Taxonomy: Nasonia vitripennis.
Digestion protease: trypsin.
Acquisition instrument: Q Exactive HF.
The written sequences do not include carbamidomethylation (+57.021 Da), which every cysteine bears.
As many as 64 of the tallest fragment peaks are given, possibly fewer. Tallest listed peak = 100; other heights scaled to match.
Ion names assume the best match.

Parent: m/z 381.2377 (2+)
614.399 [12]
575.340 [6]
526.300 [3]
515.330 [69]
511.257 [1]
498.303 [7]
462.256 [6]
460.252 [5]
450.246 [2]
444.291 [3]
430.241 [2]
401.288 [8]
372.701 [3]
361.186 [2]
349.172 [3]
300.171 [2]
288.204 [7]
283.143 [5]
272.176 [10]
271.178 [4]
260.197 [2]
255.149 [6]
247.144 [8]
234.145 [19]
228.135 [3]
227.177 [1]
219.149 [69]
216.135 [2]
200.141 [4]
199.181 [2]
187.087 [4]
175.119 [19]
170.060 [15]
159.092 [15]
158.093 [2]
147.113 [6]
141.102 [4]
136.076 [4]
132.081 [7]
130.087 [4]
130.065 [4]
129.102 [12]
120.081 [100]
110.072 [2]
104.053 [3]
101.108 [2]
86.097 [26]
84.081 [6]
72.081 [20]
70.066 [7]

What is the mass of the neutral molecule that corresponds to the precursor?
With 1.00728 as the proton mass, (m/z − 1.00728) × 2 = 760.461 Da.

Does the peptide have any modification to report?
No, none to report.

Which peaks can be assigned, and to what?
| m/z | ion |
|---|---|
| 72.081 | imm(V) |
| 86.097 | imm(L/I) |
| 120.081 | imm(F) |
| 158.093 | y1-NH3 |
| 175.119 | y1 |
| 271.178 | y2-NH3 |
| 288.204 | y2 |
| 300.171 | b3-H2O |
| 444.291 | y4 |
| 614.399 | y6 |

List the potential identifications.
FIGVGIR (prob. 95%)

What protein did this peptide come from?
Structural maintenance of chromosomes protein (100117835, A0A7M6UNJ2), residues 1079 to 1085.

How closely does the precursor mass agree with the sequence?
m/z (calc) = 381.2371; error = +1.7 ppm.

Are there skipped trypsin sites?
None present.